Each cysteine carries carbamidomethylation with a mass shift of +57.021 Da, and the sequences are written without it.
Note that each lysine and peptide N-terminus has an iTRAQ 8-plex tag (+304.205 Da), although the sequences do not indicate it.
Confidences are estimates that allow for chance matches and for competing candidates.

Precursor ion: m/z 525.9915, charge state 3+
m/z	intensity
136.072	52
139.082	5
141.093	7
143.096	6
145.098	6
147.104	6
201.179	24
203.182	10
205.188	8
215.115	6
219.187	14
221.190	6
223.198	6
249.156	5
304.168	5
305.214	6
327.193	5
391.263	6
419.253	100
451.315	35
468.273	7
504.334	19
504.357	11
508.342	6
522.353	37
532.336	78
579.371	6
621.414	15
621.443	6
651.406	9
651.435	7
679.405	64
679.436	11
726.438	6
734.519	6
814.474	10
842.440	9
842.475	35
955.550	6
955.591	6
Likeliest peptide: NIFYLVAK
Certainty: firm, 99%
PTMs: only the fixed ones
Calculated monoisotopic mass: 1574.9646 Da
Intensity explained: 67%
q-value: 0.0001
Stretches of unproven order: none
Peak annotations: 419.25 b_1, 532.34 b_2, 679.41 b_3, 136.07 imm(Y), 522.35 y_2, 451.32 y_1, 842.48 b_4, 621.41 y_3, 814.47 a_4, 651.41 a_3, 955.55 b_5, 391.26 a_1

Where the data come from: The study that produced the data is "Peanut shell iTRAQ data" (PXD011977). Sample source (organism): Arachis hypogaea. Conditions of this sample: run type: fraction series; material: shell; extract: high-pH reversed-phase peptide fraction; itraq channels: mixed treatment conditions. The protein sample was treated with trypsin for digestion. Data were collected on TripleTOF 5600.